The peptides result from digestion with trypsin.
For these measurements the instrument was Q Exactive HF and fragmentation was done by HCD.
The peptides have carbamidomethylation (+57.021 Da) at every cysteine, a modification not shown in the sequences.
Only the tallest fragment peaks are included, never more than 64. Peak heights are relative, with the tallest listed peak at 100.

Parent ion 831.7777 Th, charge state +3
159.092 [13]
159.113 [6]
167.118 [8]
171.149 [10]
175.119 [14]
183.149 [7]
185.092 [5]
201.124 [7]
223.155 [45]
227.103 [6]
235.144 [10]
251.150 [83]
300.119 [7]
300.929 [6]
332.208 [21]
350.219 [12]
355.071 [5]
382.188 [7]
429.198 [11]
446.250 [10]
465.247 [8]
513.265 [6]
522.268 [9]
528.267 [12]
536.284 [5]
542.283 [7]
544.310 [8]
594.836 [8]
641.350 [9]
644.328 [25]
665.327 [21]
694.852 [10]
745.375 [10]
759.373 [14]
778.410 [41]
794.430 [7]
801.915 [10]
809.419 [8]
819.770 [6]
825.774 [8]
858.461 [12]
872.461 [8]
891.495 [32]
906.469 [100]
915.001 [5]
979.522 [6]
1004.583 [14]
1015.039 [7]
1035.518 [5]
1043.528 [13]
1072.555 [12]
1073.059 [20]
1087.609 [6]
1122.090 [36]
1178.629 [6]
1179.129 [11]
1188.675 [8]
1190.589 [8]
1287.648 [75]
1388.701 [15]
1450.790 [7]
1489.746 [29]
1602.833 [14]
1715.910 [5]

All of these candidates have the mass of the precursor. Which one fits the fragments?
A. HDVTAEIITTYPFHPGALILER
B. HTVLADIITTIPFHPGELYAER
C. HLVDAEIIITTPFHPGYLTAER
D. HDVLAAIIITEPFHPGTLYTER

C = HLVDAEIIITTPFHPGYLTAER. Number of matched b and y ions: 2 for A, 3 for B, 33 for C and 6 for D.

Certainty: secure
Annotated peaks:
y1	175.119
a2	223.155
b2	251.150
b3-H2O	332.208
b3	350.219
internal-PFH	382.188
internal-DAEI	429.198
b8++	446.250
b4	465.247
y9-H2O++	513.265
y9++	522.268
b5	536.284
b10-H2O++	544.310
b11-H2O++	594.836
y11++	644.328
b6	665.327
y12++	694.852
y13++	745.375
b7	778.410
b14++	794.430
y14++	801.915
y7	809.419
p-H2O+++	825.774
y15++	858.461
b8	891.495
y8	906.469
y16++	915.001
y17++	979.522
b9	1004.583
y18++	1015.039
y9	1043.528
y19++	1072.555
y19++ iso1	1073.059
b10-H2O	1087.609
y20++	1122.090
y21++	1178.629
y21++ iso1	1179.129
y10	1190.589
y11	1287.648
y12	1388.701
b13	1450.790
y13	1489.746
y14	1602.833
y15	1715.910